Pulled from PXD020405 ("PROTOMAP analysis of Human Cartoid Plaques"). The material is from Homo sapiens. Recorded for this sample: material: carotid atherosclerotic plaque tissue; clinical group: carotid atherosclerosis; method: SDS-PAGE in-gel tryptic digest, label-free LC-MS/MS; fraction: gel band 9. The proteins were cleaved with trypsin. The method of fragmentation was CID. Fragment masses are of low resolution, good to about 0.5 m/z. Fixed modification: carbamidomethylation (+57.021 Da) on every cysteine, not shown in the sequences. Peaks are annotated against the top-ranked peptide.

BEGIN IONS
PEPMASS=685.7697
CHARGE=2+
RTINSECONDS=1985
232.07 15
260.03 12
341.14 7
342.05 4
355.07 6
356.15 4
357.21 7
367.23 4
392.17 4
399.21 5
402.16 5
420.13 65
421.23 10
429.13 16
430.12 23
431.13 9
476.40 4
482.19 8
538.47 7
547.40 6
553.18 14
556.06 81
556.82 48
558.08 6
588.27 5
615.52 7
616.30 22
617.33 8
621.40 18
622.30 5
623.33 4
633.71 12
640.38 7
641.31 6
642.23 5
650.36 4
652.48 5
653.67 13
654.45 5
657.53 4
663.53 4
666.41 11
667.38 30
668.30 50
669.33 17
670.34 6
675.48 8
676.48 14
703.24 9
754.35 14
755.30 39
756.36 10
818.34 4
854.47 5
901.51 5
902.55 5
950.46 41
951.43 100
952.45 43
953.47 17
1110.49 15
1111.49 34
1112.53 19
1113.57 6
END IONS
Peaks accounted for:
  232.07 a_2
  260.03 b_2
  392.17 a_3
  402.16 b_3-H2O
  420.13 b_3
  421.23 b_3 isotope
  476.40 y_8++
  482.19 y_3
  553.18 y_4
  556.06 y_9++
  588.27 a_5
  616.30 b_5
  617.33 b_5 isotope
  668.30 y_5
  669.33 y_5 isotope
  703.24 b_6
  755.30 y_6
  756.36 y_6 isotope
  818.34 b_7
  854.47 y_7
  951.43 y_8
  952.45 y_8 isotope
  1111.49 y_9
  1112.53 y_9 isotope
Sequence: CVCPVSN[Deamidated]AM[Oxidation]CR
Certainty: confident
Modified residues: deamidation on N7 and oxidation on M9; Elemental formula: C51H87N17O19S4; Theoretical neutral mass: 1369.5247 Da; Backbone bonds with an ion: 7 of 10; Source protein: EGF-containing fibulin-like extracellular matrix protein 1 (EFEMP1, Q12805); Location: 377-387; Species: Homo sapiens; Neutral mass: 1369.525 Da